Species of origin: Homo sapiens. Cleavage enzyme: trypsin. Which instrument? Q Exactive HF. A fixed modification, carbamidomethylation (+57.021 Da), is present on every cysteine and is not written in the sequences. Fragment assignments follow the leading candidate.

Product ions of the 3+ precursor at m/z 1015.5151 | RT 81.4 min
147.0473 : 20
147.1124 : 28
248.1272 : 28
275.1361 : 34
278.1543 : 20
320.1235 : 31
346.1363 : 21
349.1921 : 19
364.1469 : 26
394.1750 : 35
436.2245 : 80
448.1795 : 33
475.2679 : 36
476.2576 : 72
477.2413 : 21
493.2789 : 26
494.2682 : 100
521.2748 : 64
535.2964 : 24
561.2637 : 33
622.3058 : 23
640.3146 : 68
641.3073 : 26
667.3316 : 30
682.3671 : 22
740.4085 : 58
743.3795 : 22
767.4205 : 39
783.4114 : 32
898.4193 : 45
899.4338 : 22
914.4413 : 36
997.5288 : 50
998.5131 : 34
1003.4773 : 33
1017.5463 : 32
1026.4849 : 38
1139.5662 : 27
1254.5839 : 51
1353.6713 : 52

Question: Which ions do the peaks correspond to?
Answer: 147.1124 y1, 278.1543 y2, 349.1921 y3, 436.2245 y4, 535.2964 y5, 682.3671 y6, 783.4114 y7, 898.4193 y8, 1026.4849 y9, 1139.5662 y10, 1254.5839 y11, 1353.6713 y12, 320.1235 b3, 448.1795 b4, 561.2637 b5, 1003.4773 b10, 743.3795 b7-H2O, 914.4413 b9-H2O, 346.1363 FTD-H2O internal, 364.1469 FTD internal

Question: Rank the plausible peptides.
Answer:
  DGFQLSLGNALFTDLVVDLQDTFVSAMK [high]

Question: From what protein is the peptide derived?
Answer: Plasma serine protease inhibitor (SERPINA5, P05154), residues 123 to 150.

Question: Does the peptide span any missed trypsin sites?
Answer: No missed cleavages.

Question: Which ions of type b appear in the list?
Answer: b3, b4, b5 and b10.